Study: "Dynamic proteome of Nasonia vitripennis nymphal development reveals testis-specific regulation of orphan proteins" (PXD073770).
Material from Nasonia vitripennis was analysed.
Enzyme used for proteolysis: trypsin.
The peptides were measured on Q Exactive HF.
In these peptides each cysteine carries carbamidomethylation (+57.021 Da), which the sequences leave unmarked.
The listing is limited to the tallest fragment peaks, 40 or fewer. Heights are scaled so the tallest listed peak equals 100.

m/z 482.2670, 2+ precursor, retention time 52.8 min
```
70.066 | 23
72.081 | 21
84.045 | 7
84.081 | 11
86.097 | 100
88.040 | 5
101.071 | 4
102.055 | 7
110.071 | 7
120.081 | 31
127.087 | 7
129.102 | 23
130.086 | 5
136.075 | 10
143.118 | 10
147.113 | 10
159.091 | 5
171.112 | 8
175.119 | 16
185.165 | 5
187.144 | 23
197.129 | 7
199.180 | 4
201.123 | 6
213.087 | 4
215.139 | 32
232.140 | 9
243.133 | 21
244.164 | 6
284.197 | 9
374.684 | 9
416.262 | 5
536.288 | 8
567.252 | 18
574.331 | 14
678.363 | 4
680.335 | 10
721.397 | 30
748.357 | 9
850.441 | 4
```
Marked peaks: 175.119: y1+, 416.262: y4+, 574.331: y6+, 721.397: y7+, 850.441: y8+, 243.133: b2+, 215.139: a2+, 143.118: int(GL-CO), 171.112: int(GL), 84.045: imm E-H2O, 86.097: imm L/I, 102.055: imm E, 120.081: imm F
Shortlist: {"LEFGTAGLR": "99%"}
Monoisotopic mass: 962.5185 Da
Mass error: +1.0 ppm
Bond coverage: 5 of 8
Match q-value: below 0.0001
Source protein: Phosphoglucomutase-2 (100117450, A0A7M7LLI5)
Protein positions: 53-61
Taxon: Nasonia vitripennis
Observed mass: 962.519 Da
Order not shown by the fragments: G4-T5, A6-L8